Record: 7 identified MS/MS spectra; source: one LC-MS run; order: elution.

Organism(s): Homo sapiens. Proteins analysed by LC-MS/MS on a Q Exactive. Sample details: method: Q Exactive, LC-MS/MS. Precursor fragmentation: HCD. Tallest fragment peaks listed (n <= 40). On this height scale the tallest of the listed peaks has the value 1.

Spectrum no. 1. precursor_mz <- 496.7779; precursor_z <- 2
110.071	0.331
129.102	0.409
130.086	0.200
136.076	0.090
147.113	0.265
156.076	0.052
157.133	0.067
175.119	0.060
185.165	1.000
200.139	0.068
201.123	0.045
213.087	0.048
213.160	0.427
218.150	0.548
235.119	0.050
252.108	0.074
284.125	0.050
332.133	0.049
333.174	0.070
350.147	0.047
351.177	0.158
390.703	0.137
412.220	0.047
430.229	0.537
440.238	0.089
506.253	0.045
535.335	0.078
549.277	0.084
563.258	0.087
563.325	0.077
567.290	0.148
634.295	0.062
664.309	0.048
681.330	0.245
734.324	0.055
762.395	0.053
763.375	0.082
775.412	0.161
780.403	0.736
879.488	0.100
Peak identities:
147.113  y(1)
218.150  y(2)
333.174  y(3)
430.229  y(4)
567.290  y(5)
681.330  y(6)
780.403  y(7)
390.703  y(7) 2+
440.238  y(8) 2+
213.160  b(2)
563.325  b(5)
775.412  b(7)
129.102  y(1)-H2O
130.086  y(1)-NH3
200.139  y(2)-H2O
201.123  y(2)-NH3
412.220  y(4)-H2O
549.277  y(5)-H2O
664.309  y(6)-NH3
762.395  y(7)-H2O
763.375  y(7)-NH3
185.165  a(2)
535.335  a(5)
213.087  int PD
235.119  int HP
252.108  int NH
284.125  int PDA
350.147  int HPD
351.177  int VNH
110.071  immonium H
Shortlist:
- LVVNHPDAK, 0.99
Matched intensity: 90% | Observed mass: 991.541 Da | Residues the ladder does not order: none

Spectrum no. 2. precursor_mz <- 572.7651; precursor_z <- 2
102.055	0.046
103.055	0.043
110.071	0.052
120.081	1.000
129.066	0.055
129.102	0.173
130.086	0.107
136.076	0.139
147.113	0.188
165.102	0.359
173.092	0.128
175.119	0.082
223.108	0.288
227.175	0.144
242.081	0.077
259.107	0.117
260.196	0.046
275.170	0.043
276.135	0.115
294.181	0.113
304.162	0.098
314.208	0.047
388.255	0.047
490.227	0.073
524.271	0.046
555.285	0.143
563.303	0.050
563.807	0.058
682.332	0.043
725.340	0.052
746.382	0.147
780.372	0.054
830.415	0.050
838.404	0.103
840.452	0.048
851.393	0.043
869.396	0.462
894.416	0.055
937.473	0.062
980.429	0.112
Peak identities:
147.113  y(1)
294.181  y(2)
524.271  y(4)
725.340  y(6)
869.396  y(8)
276.135  b(2)
129.102  y(1)-H2O
130.086  y(1)-NH3
851.393  y(8)-H2O
490.227  y(9)-H2O 2+
259.107  b(2)-NH3
102.055  immonium E
120.081  immonium F
Shortlist:
- FQGSSNTEFK, 0.99
Matched intensity: 50% | Observed mass: 1143.516 Da | Residues the ladder does not order: F1-Q2, G3-S4, S5-N6, T7-E8

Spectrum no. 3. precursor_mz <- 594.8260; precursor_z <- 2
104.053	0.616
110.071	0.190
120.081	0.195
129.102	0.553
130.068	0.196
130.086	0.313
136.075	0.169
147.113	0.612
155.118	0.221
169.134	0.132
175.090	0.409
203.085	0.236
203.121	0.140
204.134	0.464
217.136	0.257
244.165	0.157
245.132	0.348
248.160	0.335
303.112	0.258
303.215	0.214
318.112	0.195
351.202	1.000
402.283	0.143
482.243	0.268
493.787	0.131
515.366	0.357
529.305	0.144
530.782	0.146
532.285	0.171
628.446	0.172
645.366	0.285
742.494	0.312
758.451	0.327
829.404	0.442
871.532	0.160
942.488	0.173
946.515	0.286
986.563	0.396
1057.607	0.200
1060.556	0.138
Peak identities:
147.113  y(1)
303.215  y(2)
402.283  y(3)
515.366  y(4)
628.446  y(5)
742.494  y(6)
871.532  y(7)
986.563  y(8)
493.787  y(8) 2+
1057.607  y(9)
529.305  y(9) 2+
203.085  b(2)
318.112  b(3)
129.102  y(1)-H2O
130.086  y(1)-NH3
175.090  a(2)
104.053  immonium M
Shortlist:
- MADENIIVRK, 0.99
Matched intensity: 45% | Observed mass: 1187.637 Da | Residues the ladder does not order: none

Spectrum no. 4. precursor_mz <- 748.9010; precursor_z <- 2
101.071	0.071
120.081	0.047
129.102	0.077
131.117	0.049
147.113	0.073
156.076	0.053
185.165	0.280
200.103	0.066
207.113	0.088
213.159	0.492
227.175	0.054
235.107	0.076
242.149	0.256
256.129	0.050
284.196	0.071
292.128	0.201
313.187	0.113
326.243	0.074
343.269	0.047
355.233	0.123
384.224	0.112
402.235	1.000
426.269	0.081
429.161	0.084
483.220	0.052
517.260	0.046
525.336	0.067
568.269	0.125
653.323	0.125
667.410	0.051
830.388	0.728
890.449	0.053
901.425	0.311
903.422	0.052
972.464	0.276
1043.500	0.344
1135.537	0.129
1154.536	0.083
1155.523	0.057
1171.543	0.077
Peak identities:
147.113  y(1)
402.235  y(4)
517.260  y(5)
830.388  y(8)
901.425  y(9)
972.464  y(10)
1043.500  y(11)
213.159  b(2)
326.243  b(3)
525.336  b(5)
667.410  b(7)
129.102  y(1)-H2O
384.224  y(4)-H2O
1154.536  y(12)-NH3
185.165  a(2)
200.103  int QA
227.175  int LL
242.149  int LQ
256.129  int APS
313.187  int LQA
355.233  int LLQ
426.269  int LLQA
429.161  int PSED
101.071  immonium Q
Shortlist:
- VLLQAAAPSEDPGTK, 0.99
Matched intensity: 79% | Observed mass: 1495.787 Da | Residues the ladder does not order: V1-L2, P8-E10, P12-T14

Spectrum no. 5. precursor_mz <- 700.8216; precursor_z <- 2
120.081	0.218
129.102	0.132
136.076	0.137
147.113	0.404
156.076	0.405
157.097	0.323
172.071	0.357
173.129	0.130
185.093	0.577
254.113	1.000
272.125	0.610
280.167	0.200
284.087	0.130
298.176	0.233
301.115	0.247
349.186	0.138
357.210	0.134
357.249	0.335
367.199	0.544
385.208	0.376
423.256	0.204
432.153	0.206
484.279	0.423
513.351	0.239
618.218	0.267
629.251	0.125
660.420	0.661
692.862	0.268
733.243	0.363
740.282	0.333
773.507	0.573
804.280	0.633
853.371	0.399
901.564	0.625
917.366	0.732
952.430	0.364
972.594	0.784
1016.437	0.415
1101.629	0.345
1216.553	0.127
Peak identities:
156.076  y(1)
432.153  y(3)
618.218  y(5)
733.243  y(6)
804.280  y(7)
917.366  y(8)
1016.437  y(9)
1216.553  y(11)
185.093  b(2)
272.125  b(3)
385.208  b(4)
484.279  b(5)
740.282  y(7)-CH4SO
853.371  y(8)-CH4SO
254.113  b(3)-H2O
367.199  b(4)-H2O
157.097  a(2)
357.210  a(4)
280.167  int PSI-H2O
298.176  int PSI
Shortlist:
- SPSIVLADADM[Oxidation]EH, 0.98
Matched intensity: 56% | Observed mass: 1399.629 Da | Residues the ladder does not order: S1-P2, A9-D10, M11-E12

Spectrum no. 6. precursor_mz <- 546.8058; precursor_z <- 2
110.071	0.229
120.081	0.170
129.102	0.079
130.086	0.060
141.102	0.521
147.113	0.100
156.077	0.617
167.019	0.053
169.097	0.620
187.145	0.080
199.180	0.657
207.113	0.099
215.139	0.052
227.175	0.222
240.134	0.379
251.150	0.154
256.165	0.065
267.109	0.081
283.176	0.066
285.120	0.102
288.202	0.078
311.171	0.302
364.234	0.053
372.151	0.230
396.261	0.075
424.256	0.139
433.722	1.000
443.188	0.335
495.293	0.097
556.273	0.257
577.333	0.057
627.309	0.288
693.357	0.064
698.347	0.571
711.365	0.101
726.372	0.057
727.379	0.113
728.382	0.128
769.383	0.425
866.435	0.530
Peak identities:
156.077  y(1)
285.120  y(2)
372.151  y(3)
443.188  y(4)
556.273  y(5)
627.309  y(6)
698.347  y(7)
769.383  y(8)
866.435  y(9)
433.722  y(9) 2+
227.175  b(2)
267.109  y(2)-H2O
199.180  a(2)
141.102  int PA-CO
169.097  int PA
240.134  int PAA
256.165  int AAL
311.171  int PAAA
424.256  int PAAAL
495.293  int PAAALA
110.071  immonium H
Shortlist:
- ILPAAALASEH, 0.99
Matched intensity: 82% | Observed mass: 1091.597 Da | Residues the ladder does not order: none

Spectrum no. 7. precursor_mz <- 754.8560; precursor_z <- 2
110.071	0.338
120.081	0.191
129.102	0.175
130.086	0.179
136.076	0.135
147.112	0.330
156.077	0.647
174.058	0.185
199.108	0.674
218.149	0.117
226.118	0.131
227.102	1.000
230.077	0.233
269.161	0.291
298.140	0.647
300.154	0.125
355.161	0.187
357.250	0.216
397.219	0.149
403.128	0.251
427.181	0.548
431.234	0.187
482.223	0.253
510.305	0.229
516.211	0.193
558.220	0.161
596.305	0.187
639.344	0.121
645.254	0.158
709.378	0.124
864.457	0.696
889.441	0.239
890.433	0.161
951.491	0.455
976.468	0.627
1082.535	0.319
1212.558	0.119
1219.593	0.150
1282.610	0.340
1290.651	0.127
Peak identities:
156.077  y(1)
269.161  y(2)
397.219  y(3)
510.305  y(4)
639.344  y(5)
864.457  y(7)
951.491  y(8)
1082.535  y(9)
1282.610  y(11)
227.102  b(2)
298.140  b(3)
427.181  b(4)
558.220  b(5)
645.254  b(6)
199.108  a(2)
226.118  int PQ
355.161  int PQE
596.305  int PQELQ
110.071  immonium H
Shortlist:
- PEAEMSPQELQLH, 0.99
Matched intensity: 63% | Observed mass: 1507.697 Da | Residues the ladder does not order: P1-E2, P7-Q8